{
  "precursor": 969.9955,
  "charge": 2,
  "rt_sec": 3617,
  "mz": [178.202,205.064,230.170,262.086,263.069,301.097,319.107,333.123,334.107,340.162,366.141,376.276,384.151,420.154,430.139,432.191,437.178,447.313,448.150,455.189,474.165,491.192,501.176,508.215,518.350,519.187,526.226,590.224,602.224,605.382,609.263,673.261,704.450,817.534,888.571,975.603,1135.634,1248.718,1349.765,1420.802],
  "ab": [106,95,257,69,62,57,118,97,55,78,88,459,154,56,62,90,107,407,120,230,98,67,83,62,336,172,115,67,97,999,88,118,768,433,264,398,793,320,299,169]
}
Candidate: ADM(ox)GGAATIC(cam)SAIVSAAK(tmt) [almost certain]
Calculated monoisotopic mass: 1937.9753 Da
Precursor mass error: +0.6 ppm
Cleavages seen: 14 of 17
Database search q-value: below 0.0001
Taxon: Mus musculus
Precursor neutral mass: 1937.976 Da
Residues whose order the peaks leave open: A1-M3
Annotation: M(ox)G internal = 205.064, tag ion = 230.170, M(ox)GG internal = 262.086, DM(ox) internal = 263.069, C(cam)SA-H2O internal = 301.097, C(cam)SA internal = 319.107, M(ox)GGA internal = 333.123, b3+ = 334.107, y1+ = 376.276, b5-CH4SO+ = 384.151, a5+ = 420.154, b5-H2O+ = 430.139, IC(cam)SA internal = 432.191, y2+ = 447.313, b5+ = 448.150, b6-CH4SO+ = 455.189, a6+ = 491.192, b6-H2O+ = 501.176, y3+ = 518.350, b6+ = 519.187, b7-CH4SO+ = 526.226, b7+ = 590.224, y4+ = 605.382, b8-H2O+ = 673.261, y5+ = 704.450, y6+ = 817.534, y7+ = 888.571, y8+ = 975.603, y9+ = 1135.634, y10+ = 1248.718, y11+ = 1349.765, y12+ = 1420.802

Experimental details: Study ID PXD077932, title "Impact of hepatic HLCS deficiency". Organism(s): Mus musculus. Recorded for this sample: run type: fraction series; material: liver; genotype: Hlcs floxed; time: 24 h fasted; tmt mix: eGFP-injected control and iCre-injected Hlcs liver knockout; fraction: 14. Protease: trypsin. Spectra were acquired by HCD fragmentation; the instrument was Orbitrap Fusion Lumos.